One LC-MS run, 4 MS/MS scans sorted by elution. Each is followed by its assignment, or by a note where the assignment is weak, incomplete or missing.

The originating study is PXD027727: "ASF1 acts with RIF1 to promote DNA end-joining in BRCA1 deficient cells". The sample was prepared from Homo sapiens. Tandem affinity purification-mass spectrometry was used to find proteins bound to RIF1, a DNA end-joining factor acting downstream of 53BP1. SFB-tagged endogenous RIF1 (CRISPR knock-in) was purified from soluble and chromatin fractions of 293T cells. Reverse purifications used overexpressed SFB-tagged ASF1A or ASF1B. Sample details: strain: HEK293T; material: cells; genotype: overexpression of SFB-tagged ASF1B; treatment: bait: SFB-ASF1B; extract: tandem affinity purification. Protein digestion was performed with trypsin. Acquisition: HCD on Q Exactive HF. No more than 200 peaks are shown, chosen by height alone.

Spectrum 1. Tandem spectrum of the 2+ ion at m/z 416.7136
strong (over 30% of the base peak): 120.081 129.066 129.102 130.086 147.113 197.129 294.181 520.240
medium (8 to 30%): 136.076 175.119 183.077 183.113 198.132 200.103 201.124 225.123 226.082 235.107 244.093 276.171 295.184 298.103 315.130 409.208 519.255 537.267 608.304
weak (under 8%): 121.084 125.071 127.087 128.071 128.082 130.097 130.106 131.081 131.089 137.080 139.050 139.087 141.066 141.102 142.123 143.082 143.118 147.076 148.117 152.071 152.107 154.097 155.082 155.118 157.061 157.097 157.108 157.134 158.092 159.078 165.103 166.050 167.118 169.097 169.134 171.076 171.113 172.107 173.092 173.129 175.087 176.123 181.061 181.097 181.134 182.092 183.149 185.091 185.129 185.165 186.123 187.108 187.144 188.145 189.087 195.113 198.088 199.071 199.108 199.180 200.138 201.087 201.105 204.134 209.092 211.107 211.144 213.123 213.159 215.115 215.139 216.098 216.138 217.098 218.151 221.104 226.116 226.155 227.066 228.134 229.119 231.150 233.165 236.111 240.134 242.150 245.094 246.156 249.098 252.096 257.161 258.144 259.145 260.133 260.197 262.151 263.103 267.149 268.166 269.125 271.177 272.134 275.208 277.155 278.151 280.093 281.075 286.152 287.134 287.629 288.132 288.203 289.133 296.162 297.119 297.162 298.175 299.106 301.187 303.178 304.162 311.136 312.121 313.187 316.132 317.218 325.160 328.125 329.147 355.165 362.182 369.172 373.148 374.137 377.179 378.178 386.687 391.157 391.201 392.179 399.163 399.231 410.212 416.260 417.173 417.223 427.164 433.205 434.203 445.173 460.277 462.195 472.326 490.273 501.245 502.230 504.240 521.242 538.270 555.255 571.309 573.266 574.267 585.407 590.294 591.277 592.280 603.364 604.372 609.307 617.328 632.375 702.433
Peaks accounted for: 175.12 = y1 +R, 304.16 = y2 +E, 433.21 = y3 +E, 520.24 = y4 +S, 226.16 = b2 +KP, 313.19 = b3 +S, 157.11 = y1-H2O, 158.09 = y1-NH3, 286.15 = y2-H2O, 287.13 = y2-NH3, 502.23 = y4-H2O, 296.16 = b3-NH3, 176.12 = y1+i, 297.16 = b3-NH3+i, 521.24 = y4+i
Assignment: KPSSEER (speculative, 20%) or QALEESR (speculative, 20%) or QAIEESR (speculative, 20%) or something unlisted (tentative, 40%)

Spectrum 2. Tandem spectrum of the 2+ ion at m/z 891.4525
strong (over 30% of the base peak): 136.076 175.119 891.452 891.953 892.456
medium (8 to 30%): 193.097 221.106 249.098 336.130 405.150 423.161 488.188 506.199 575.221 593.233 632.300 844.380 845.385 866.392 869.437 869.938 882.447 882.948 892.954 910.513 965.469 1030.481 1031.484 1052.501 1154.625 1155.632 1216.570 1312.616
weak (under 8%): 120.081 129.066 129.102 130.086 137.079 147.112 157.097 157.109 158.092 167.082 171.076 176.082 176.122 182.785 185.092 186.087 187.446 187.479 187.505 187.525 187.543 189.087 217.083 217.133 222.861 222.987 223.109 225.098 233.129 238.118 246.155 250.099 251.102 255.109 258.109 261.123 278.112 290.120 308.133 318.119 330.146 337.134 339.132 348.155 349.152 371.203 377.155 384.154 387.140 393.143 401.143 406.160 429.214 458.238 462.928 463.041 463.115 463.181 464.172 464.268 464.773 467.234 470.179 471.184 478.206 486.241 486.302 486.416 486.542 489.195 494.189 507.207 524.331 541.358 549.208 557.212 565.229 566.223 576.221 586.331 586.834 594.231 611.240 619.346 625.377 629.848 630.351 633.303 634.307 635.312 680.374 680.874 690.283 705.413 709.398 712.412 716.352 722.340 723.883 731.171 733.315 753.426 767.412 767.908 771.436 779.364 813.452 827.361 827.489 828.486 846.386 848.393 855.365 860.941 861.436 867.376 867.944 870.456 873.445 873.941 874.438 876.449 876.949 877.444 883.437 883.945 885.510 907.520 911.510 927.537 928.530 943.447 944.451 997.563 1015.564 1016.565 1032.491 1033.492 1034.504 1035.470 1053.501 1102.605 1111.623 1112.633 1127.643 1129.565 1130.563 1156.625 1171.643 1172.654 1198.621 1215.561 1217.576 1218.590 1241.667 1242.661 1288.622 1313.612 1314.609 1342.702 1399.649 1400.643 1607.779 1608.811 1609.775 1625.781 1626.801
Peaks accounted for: 175.12 = y1 +R, 541.36 = y4 +PLR, 927.54 = y8, 464.27 = y8^2, 1171.64 = y10 +PF, 586.33 = y10^2, 629.85 = y11^2 +S, 680.37 = y12^2 +T, 723.88 = y13^2 +S, 767.41 = y14^2 +S, 249.10 = b2 +(pyro)-QH, 336.13 = b3 +S, 423.16 = b4 +S, 611.24 = b6 +TS, 855.37 = b8 +PF, 1607.78 = b15, 157.11 = y1-H2O, 158.09 = y1-NH3, 524.33 = y4-NH3, 625.38 = y5-NH3, 712.41 = y6-NH3, 813.45 = y7-NH3, 910.51 = y8-NH3, 1154.63 = y10-NH3, 1241.67 = y11-NH3, 1342.70 = y12-NH3, 318.12 = b3-H2O, 405.15 = b4-H2O, 506.20 = b5-H2O, 593.23 = b6-H2O, 690.28 = b7-H2O, 221.11 = a2, 308.13 = a3, 882.45 = precursor-H2O^2, 882.95 = precursor-NH3^2, 891.45 = precursor^2, 429.21 = SPFP internal, 120.08 = Imm-F, 176.12 = y1+i, 250.10 = b2+i, 337.13 = b3+i, 464.77 = y8^2+i, 507.21 = b5-H2O+i, 586.83 = y10^2+i, 594.23 = b6-H2O+i, 630.35 = y11^2+i, 680.87 = y12^2+i, 767.91 = y14^2+i, 891.95 = precursor^2+i, 892.46 = precursor^2+2i, 892.95 = precursor^2+3i, 911.51 = y8-NH3+i, 1155.63 = y10-NH3+i, 1172.65 = y10+i, 1242.66 = y11-NH3+i
Assignment: (pyro)-QHSSTSPFPTSTPLRR (firm, 99%)
Molecular formula: C77H120N24O25 | Mass error: +2.7 ppm | Backbone bonds with an ion: 8 of 15 | Source protein: Chromatin assembly factor 1 subunit A (CHAF1A, Q13111) | Location: 305-320
Likely also present: TDYNASVSVPDSSGPER, 2+, precursor 890.91. Ions: 217.08 = b2, 458.24 = y4, 494.19 = b4, 565.23 = b5, 632.30 = y6, 844.38 = y8, 943.45 = y9, 1030.48 = y10

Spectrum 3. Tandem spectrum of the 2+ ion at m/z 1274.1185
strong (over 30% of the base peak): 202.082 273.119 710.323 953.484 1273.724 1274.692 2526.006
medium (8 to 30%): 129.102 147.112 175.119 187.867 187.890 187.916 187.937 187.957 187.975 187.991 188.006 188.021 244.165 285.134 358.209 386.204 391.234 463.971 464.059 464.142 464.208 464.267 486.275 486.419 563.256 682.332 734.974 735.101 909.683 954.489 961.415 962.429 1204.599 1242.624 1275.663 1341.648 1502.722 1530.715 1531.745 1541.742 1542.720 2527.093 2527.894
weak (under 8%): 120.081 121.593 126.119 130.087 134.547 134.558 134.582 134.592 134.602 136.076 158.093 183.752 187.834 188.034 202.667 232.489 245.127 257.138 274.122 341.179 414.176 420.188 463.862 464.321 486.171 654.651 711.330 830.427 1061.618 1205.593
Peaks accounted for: 147.11 = y1 +K, 244.17 = y2 +P, 391.23 = y3 +F, 953.48 = y8, 1204.60 = y11 +GGH, 1341.65 = y12 +H, 1541.74 = y14 +AE, 202.08 = b2 +SN, 273.12 = b3 +A, 386.20 = b4 +I, 129.10 = y1-H2O, 130.09 = y1-NH3, 245.13 = a3, 358.21 = a4, 414.18 = EHF internal, 563.26 = PAQEH internal, 710.32 = PAQEHF internal, 120.08 = Imm-F, 274.12 = b3+i, 711.33 = PAQEHF internal+i, 954.49 = y8+i, 1205.59 = y11+i
Assignment: SNAIFGM(ox)GVLAEHGGHPAQEHFPK (good, 90%)
Molecular formula: C113H167N33O33S | Mass error: +3.9 ppm | Backbone bonds with an ion: 10 of 23 | Source protein: Importin-4 (IPO4, Q8TEX9) | Location: 917-940

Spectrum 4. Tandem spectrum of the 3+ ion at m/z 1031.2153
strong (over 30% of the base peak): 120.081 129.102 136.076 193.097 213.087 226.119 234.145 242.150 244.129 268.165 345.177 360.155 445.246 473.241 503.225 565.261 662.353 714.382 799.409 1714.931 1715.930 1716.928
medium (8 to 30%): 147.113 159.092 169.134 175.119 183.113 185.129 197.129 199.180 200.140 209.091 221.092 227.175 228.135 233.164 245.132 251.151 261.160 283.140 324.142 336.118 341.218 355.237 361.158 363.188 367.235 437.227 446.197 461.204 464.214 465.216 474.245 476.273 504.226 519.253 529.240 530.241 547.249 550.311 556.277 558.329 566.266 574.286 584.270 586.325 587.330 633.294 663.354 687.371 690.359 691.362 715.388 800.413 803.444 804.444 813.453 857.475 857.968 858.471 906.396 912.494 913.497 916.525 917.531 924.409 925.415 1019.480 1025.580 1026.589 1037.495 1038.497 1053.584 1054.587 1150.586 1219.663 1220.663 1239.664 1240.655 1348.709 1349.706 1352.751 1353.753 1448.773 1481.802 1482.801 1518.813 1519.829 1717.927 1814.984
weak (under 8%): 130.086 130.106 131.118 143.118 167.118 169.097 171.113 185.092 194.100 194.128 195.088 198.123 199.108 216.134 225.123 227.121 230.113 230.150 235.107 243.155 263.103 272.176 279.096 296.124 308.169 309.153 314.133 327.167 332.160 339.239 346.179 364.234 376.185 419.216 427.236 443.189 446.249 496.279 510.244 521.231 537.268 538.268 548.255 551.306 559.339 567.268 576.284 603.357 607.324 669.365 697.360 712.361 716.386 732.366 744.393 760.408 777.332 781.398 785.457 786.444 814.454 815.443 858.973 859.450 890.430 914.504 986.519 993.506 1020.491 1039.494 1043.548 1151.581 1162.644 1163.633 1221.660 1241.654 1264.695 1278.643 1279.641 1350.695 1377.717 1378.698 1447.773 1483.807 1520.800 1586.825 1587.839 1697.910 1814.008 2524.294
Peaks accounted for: 147.11 = y1 +K, 234.15 = y2 +S, 363.19 = y3 +E, 476.27 = y4 +I, 662.35 = y5 +W, 799.41 = y6 +H, 912.49 = y7 +I, 1025.58 = y8 +I, 1162.64 = y9 +H, 1219.66 = y10 +G, 1348.71 = y11 +E, 1447.77 = y12 +V, 1518.81 = y13 +A, 1714.93 = y15 +PV, 857.97 = y15^2, 1814.01 = y16 +V, 221.09 = b2 +GY, 336.12 = b3 +D, 464.21 = b4 +K, 565.26 = b5 +T, 924.41 = b8 +PDF, 1037.50 = b9 +I, 519.25 = b9^2, 1150.59 = b10 +L, 1278.64 = b11 +Q, 1377.72 = b12 +V, 129.10 = y1-H2O, 130.09 = y1-NH3, 216.13 = y2-H2O, 345.18 = y3-H2O, 781.40 = y6-H2O, 1697.91 = y15-NH3, 547.25 = b5-H2O, 906.40 = b8-H2O, 1019.48 = b9-H2O, 510.24 = b9-H2O^2, 193.10 = a2, 537.27 = a5, 1349.71 = a12, 268.17 = PVA internal, 296.12 = TPD-H2O internal, 314.13 = TPD internal, 341.22 = LQV internal, 355.24 = ILQ internal, 360.16 = PDF internal, 364.23 = HII internal, 367.24 = VPVA internal, 376.19 = DFI internal, 437.23 = IHW internal, 461.20 = TPDF internal, 473.24 = PDFI internal, 496.28 = PVAVE internal, 550.31 = IIHW internal, 586.33 = PDFIL internal, 714.38 = PDFILQ internal, 120.08 = Imm-F, 136.08 = Imm-Y, 159.09 = Imm-W, 130.11 = y1-H2O+i, 194.10 = a2+i, 346.18 = y3-H2O+i, 361.16 = PDF internal+i, 465.22 = b4+i, 474.25 = PDFI internal+i, 538.27 = a5+i, 548.26 = b5-H2O+i, 566.27 = b5+i, 567.27 = b5+2i, 587.33 = PDFIL internal+i, 663.35 = y5+i, 715.39 = PDFILQ internal+i, 716.39 = PDFILQ internal+2i, 800.41 = y6+i, 858.47 = y15^2+i, 858.97 = y15^2+2i, 913.50 = y7+i, 914.50 = y7+2i, 925.42 = b8+i, 1020.49 = b9-H2O+i, 1026.59 = y8+i, 1038.50 = b9+i, 1039.49 = b9+2i, 1151.58 = b10+i, 1220.66 = y10+i, 1221.66 = y10+2i, 1279.64 = b11+i, 1448.77 = y12+i, 1519.83 = y13+i, 1715.93 = y15+i, 1716.93 = y15+2i, 1717.93 = y15+3i
Assignment: GYDKTPDFILQVPVAVEGHIIHWIESK (firm, 99%)
Molecular formula: C145H219N35O40 | Mass error: +2.0 ppm | Backbone bonds with an ion: 22 of 26 | Source protein: CDAN1-interacting nuclease 1 (CDIN1, Q9Y2V0) | Location: 190-216